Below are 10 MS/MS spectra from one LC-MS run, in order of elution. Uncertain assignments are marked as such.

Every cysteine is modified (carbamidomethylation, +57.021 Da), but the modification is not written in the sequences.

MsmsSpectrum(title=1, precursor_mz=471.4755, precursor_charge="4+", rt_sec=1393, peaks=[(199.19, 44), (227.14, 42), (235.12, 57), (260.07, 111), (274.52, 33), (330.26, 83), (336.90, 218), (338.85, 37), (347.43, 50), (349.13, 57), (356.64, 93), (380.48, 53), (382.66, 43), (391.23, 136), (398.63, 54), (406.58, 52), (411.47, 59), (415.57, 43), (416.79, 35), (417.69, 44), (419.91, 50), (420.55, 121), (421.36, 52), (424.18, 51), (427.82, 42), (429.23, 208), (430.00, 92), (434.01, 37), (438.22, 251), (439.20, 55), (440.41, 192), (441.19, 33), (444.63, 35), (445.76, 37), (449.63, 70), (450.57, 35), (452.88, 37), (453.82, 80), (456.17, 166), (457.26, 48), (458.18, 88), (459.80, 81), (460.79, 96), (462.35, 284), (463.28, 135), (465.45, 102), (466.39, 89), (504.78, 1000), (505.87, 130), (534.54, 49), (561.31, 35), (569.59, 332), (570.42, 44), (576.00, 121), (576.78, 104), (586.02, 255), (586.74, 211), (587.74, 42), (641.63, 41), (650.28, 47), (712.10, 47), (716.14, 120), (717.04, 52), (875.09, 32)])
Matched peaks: 504.78 [y9++] | 438.22 [b8++] | 586.74 [y10++] | 429.23 [y4-NH3+ or b8-H2O++] | 456.17 [y8++] | 356.64 [b7++]
Plausible peptides:
- GNHSSTQYPDVNHATVR [99%]
Share of listed intensity explained: 29%
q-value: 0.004
Specificity: one end was not made by the enzyme

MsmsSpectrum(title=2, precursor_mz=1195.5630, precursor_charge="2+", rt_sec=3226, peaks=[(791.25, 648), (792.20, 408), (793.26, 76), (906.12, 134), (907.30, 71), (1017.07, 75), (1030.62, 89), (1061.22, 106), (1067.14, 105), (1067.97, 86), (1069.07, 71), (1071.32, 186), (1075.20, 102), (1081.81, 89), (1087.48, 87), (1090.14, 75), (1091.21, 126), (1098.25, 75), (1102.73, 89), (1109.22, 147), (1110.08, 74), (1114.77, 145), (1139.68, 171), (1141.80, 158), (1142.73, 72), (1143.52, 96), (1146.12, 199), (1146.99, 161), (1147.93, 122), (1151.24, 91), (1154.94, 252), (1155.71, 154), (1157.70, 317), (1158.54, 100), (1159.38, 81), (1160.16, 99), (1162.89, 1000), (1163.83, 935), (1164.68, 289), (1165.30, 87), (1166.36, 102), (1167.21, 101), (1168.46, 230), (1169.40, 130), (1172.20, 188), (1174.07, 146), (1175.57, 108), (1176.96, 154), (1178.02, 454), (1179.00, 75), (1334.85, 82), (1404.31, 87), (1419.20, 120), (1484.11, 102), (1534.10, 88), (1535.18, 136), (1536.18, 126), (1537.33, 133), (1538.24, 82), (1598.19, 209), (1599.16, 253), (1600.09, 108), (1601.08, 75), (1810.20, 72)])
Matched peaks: 791.25 [y7+] | 792.20 [y7+ isotope] | 1168.46 [y10+] | 906.12 [y8+] | 1169.40 [y10+ isotope] | 1067.14 [b8+] | 1067.97 [b8+ isotope] | 907.30 [y8+ isotope]
Plausible peptides:
- YRVENLYEGPM[Oxidation]DDPYATAIR selected as M+1 [30%]
- none of these [70%]

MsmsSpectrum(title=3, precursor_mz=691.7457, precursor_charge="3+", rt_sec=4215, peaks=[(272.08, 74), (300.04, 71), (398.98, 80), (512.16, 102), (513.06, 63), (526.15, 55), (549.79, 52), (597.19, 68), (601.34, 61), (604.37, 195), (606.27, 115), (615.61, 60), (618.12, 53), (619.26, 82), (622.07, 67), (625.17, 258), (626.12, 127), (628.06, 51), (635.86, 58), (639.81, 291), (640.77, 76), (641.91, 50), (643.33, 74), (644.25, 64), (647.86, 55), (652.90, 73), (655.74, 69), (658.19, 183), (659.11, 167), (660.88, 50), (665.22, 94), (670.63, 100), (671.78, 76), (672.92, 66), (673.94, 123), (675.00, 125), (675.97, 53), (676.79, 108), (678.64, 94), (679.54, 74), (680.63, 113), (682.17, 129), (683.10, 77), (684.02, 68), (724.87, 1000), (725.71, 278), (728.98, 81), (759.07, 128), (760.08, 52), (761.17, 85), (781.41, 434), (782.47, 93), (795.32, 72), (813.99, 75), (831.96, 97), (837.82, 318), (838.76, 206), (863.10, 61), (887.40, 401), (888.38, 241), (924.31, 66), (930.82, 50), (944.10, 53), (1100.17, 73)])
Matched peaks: nothing assigned
Plausible peptides: no reliable match

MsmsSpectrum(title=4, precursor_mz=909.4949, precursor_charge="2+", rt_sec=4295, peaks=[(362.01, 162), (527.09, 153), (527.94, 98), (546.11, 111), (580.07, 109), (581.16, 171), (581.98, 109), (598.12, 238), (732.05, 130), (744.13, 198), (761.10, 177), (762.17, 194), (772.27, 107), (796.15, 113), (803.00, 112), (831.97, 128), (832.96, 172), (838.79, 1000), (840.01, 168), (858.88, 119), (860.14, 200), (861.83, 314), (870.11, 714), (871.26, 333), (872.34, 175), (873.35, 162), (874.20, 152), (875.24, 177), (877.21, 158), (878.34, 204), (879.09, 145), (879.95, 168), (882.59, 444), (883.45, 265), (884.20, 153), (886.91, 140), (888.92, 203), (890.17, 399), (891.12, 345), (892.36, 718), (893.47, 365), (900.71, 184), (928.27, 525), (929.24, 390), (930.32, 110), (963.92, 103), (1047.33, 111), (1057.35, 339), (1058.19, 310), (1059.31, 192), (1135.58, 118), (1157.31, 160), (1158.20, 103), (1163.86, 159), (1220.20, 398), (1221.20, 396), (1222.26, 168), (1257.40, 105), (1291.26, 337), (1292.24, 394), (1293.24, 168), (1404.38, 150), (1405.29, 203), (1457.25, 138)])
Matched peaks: 928.27 [y9+] | 890.17 [b8+] | 1220.20 [y11+] | 929.24 [y9+ isotope] | 1057.35 [y10+] | 1291.26 [y12+] | 598.12 [b6+] | 744.13 [b7-NH3+] | 761.10 [b7+] | 581.16 [b6-NH3+] | 362.01 [y4+] | 527.09 [b5+] | 1404.38 [y13+] | 732.05 [y7+] | 858.88 [y16++] | 546.11 [y6+] | 580.07 [b6-H2O+]
Plausible peptides:
- TNVVIAYEPVWAIGTGK [90%]
- TNVVLAYEPVWAIGTGK [10%]
I/L variants: identical fragment masses.
Share of listed intensity explained: 27%
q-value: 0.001
Specificity: one end was not made by the enzyme

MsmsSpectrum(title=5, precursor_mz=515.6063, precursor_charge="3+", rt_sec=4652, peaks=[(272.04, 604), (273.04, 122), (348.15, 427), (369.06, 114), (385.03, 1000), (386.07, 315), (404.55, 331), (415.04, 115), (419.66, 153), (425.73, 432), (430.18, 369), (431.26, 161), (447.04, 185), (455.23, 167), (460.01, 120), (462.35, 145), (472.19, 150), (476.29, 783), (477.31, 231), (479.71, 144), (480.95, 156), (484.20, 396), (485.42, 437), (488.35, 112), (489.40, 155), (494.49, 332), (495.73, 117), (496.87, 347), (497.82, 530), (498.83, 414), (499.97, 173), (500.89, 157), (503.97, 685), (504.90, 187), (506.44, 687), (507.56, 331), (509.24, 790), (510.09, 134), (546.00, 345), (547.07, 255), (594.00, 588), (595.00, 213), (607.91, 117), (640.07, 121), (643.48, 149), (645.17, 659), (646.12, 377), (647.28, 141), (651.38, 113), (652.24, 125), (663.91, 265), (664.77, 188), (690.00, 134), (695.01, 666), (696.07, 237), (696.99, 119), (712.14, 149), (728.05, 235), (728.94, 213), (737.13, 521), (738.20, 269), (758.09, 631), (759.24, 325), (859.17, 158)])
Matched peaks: 476.29 [b8++] | 695.01 [y6+] | 594.00 [y5+] | 737.13 [b6+] | 425.73 [b7++] | 348.15 [y6++ or b3+] | 404.55 [y7++] | 738.20 [b6+ isotope] | 696.07 [y6+ isotope] | 595.00 [y5+ isotope] | 369.06 [b6++]
Plausible peptides:
- LSFLYLITGNM[Oxidation]EK [35%]
- none of these [65%]

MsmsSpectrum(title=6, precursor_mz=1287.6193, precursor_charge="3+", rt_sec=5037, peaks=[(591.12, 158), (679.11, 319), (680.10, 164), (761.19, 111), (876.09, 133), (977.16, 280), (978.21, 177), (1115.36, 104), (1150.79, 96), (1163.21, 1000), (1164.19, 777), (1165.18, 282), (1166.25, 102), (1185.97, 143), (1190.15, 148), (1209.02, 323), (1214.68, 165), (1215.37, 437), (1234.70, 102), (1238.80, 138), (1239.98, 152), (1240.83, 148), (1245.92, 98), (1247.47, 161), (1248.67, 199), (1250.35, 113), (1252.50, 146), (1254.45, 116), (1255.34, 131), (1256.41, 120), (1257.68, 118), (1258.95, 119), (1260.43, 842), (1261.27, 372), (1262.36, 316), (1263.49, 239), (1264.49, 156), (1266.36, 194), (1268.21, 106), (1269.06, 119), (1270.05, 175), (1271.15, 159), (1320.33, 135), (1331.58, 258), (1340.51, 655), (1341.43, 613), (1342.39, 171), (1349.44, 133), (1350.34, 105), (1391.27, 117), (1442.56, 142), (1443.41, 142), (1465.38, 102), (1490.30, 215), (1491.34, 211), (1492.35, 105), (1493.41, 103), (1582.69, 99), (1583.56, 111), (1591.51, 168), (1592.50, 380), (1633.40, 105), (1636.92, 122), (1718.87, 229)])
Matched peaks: 1163.21 [y10+] | 1164.19 [y10+ isotope] | 1340.51 [b28-H2O++] | 679.11 [b7+] | 977.16 [y9+] | 1490.30 [b16+ or y29-H2O++] | 978.21 [y9+ isotope] | 1591.51 [y31++] | 680.10 [b7+ isotope] | 591.12 [y5+] | 1185.97 [y22++] | 1442.56 [b29++] | 1320.33 [b14+] | 876.09 [y8+] | 1349.44 [b28++] | 1391.27 [b15+] | 761.19 [y7+] | 1150.79 [y21++]
Plausible peptides:
- VTPQPGVPSEEAGAAVAAESSTGTW[Oxidation]TTVWTDGLTSLDR [30%]
- none of these [70%]

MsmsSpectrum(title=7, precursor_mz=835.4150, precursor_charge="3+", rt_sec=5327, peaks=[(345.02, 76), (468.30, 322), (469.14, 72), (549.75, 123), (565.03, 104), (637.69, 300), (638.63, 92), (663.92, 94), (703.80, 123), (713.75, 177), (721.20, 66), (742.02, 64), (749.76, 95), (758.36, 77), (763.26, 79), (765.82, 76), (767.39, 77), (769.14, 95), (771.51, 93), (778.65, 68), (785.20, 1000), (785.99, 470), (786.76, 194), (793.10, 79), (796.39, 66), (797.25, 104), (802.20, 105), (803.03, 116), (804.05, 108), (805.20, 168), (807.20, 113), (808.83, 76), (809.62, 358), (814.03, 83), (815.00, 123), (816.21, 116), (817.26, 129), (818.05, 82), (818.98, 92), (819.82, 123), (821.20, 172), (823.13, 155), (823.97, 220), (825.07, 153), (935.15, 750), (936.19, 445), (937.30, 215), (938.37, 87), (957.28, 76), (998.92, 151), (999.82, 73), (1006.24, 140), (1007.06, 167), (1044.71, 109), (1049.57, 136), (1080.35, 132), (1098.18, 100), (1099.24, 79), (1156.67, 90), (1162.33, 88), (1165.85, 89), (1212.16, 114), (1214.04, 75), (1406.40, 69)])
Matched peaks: 785.20 [b14++] | 935.15 [y8+] | 936.19 [y8+ isotope] | 468.30 [y8++] | 713.75 [y12++] | 998.92 [b18++] | 549.75 [y9++] | 703.80 [b13++] | 807.20 [b7+] | 749.76 [y13++] | 1156.67 [b21-H2O++] | 1165.85 [b21++] | 767.39 [y6+] | 345.02 [y3+]
Plausible peptides:
- LASCFLDSLATLNYPAW[Oxidation]GYGLR [40%]
- none of these [60%]

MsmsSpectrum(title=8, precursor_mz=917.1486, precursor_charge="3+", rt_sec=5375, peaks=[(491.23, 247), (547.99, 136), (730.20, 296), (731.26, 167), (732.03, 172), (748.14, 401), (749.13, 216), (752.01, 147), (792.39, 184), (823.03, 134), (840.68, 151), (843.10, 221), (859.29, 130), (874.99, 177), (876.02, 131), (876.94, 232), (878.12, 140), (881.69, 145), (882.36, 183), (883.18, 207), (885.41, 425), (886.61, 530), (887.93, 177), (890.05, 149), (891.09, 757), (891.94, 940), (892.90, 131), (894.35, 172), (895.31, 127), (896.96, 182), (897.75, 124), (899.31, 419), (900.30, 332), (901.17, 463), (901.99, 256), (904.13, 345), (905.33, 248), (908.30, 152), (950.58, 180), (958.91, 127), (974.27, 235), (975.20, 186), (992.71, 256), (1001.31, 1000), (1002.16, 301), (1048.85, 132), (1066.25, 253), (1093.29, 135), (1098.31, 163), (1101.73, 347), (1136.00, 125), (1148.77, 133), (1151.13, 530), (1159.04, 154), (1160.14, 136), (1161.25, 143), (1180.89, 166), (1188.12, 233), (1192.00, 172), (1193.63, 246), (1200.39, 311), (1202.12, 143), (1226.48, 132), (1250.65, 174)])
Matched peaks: nothing assigned
Plausible peptides: unassigned

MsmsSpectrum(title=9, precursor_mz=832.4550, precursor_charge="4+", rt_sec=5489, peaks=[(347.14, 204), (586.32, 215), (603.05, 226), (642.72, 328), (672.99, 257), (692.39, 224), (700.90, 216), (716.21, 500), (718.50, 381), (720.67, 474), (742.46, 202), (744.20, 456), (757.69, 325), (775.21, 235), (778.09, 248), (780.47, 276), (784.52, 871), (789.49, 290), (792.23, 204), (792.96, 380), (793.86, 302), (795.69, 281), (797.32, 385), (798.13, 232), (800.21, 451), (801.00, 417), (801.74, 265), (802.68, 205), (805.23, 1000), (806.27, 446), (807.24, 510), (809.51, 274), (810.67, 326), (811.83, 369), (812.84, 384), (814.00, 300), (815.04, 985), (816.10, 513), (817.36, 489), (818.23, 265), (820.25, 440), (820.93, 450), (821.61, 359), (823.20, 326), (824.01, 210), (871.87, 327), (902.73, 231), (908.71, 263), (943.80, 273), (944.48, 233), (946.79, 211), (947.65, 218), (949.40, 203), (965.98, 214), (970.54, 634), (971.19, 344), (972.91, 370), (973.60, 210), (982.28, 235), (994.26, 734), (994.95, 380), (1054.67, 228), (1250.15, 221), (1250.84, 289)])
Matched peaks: nothing assigned
Plausible peptides: no confident match

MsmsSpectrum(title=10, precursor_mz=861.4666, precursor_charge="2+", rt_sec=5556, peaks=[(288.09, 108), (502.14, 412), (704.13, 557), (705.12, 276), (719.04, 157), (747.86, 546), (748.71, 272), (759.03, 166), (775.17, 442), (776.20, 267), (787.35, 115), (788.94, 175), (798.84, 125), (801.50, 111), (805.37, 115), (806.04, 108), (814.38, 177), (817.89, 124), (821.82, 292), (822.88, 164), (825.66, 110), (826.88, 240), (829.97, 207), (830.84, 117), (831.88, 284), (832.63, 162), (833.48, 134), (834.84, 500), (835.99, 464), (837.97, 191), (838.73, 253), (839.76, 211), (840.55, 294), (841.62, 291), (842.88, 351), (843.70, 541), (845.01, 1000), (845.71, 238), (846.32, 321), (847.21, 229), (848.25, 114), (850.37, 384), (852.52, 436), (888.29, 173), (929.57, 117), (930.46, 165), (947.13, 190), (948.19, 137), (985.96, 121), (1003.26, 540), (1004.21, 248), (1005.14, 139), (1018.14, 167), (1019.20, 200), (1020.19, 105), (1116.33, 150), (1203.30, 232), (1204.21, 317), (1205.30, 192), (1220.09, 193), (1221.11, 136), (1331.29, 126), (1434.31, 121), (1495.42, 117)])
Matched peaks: 704.13 [y5+] | 747.86 [y12++] | 1003.26 [y8+] | 775.17 [y6+] | 852.52 [prec-H2O++] | 502.14 [y4+] | 705.12 [y5+ isotope] | 776.20 [y6+ isotope] | 1004.21 [y8+ isotope] | 1203.30 [y10+ or b10-NH3+] | 947.13 [b8+] | 888.29 [y7+] | 1018.14 [b9+] | 719.04 [b6+] | 1116.33 [y9+] | 948.19 [b8+ isotope] | 1331.29 [y11+] | 1434.31 [b12+] | 288.09 [y2+]
Plausible peptides:
- NIYQSLDLAW[Oxidation]TLLR [75%]
- none of these [25%]

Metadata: The proteins underwent trypsin digestion. Fragmentation was done with CID. Fragment tolerance: 0.5 m/z.